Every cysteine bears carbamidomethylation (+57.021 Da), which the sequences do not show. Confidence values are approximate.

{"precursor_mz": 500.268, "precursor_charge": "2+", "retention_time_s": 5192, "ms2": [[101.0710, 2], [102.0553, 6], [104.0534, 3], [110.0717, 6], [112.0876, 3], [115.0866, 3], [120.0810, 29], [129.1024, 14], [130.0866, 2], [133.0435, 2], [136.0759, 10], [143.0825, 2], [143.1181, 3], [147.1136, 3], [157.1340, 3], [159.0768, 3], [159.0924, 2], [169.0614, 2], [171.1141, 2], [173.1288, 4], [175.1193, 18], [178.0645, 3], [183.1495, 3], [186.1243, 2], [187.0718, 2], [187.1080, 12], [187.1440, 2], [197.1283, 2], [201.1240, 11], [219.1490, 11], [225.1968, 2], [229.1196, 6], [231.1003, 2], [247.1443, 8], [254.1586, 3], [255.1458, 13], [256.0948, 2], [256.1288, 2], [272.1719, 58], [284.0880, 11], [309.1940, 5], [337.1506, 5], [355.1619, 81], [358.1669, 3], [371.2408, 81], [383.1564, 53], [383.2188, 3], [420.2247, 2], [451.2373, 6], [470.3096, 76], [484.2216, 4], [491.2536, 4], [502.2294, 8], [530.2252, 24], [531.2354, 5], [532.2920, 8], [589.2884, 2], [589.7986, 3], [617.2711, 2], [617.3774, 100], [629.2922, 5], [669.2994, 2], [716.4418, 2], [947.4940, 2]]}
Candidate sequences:
1. (-17.03)-QGDVFVVPR, near certain
Calculated mass: 998.5185 Da
Explained intensity: 78%
Bond coverage: 7 of 8
Precursor neutral mass: 998.521 Da
Peak assignments: 101.0710 is imm Q; 112.0876 is imm R-NH3; 120.0810 is imm F; 169.0614 is b2; 175.1193 is y1; 197.1283 is int VP; 219.1490 is int VF-CO; 247.1443 is int VF; 255.1458 is y2-NH3; 256.0948 is a3; 272.1719 is y2; 284.0880 is b3; 309.1940 is y5++; 355.1619 is a4; 371.2408 is y3; 383.1564 is b4; 470.3096 is y4; 502.2294 is a5; 530.2252 is b5; 617.3774 is y5; 629.2922 is b6; 716.4418 is y6

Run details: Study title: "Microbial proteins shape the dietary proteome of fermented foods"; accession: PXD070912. Sample conditions: material: tempeh; extract: SDS lysate, S-Trap tryptic peptides. Proteins were proteolysed with trypsin. These are HCD spectra acquired on Orbitrap Exploris 480.